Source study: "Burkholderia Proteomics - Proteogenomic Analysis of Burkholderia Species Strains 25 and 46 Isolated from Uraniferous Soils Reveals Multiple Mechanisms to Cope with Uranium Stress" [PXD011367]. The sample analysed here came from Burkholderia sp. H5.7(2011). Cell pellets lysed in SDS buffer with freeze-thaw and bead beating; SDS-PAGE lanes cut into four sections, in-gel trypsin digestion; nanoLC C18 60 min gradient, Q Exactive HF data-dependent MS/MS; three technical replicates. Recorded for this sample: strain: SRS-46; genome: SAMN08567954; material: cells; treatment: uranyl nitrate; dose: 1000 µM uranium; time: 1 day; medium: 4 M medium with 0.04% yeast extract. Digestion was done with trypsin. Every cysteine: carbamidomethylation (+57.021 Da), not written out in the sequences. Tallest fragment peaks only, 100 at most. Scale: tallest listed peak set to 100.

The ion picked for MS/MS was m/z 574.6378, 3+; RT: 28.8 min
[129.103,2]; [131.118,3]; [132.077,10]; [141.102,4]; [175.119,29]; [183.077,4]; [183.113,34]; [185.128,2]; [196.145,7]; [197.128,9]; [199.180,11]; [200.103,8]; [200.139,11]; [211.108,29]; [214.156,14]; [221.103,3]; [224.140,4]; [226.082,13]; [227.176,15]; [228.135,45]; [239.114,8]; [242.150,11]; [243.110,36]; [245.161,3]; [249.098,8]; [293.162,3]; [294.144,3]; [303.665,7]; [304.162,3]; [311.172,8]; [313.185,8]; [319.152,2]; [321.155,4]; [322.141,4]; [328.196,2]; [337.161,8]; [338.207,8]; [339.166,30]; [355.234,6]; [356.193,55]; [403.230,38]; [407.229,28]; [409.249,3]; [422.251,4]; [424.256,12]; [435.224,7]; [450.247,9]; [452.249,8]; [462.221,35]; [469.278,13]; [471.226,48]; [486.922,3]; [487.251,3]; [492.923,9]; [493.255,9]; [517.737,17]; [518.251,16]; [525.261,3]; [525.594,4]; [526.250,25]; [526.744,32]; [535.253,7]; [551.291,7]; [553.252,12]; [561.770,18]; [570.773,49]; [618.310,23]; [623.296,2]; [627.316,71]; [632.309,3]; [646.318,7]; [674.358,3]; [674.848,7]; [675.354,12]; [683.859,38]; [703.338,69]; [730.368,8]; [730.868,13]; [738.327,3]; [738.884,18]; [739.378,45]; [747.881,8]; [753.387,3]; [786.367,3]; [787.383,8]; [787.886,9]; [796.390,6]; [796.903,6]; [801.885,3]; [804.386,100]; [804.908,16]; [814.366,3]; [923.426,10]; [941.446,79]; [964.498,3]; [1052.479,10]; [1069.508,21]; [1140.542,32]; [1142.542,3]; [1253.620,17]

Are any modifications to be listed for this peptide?
No modification to report.

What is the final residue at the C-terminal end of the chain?
Arginine (R)

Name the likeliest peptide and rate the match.
1. LNQLLAQHTGQDVER (confidence 99%)

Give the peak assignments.
y_1: 175.119
internal LA: 185.128
internal LL-CO: 199.180
internal AQ: 200.103
a_2: 200.139
b_2-NH3: 211.108
internal QL-CO: 214.156
internal HT-H2O: 221.103
internal LL: 227.176
b_2: 228.135
internal HT: 239.114
internal QL: 242.150
internal NQ: 243.110
y_2: 304.162
internal LAQ: 313.185
a_3: 328.196
internal AQH: 337.161
b_3-NH3: 339.166
internal QLL: 355.234
b_3: 356.193
y_3: 403.230
internal LAQH: 450.247
b_4-NH3: 452.249
y_8-H2O^2: 462.221
b_4: 469.278
y_8^2: 471.226
y_9-H2O^2: 526.250
y_9-NH3^2: 526.744
y_9^2: 535.253
y_10-H2O^2: 561.770
y_10^2: 570.773
y_11-H2O^2: 618.310
y_11^2: 627.316
y_5: 646.318
y_12-H2O^2: 674.848
y_12-H2O^2 isotope: 675.354
y_12^2: 683.859
y_6: 703.338
y_13-H2O^2: 738.884
y_13-NH3^2: 739.378
y_13^2: 747.881
y_14-NH3^2: 796.390
y_7: 804.386
y_14^2: 804.908
y_8-H2O: 923.426
y_8: 941.446
y_9-NH3: 1052.479
y_9: 1069.508
y_10: 1140.542
y_11: 1253.620

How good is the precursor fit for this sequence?
Since the calculated m/z is 574.6358, the error works out to +3.4 ppm.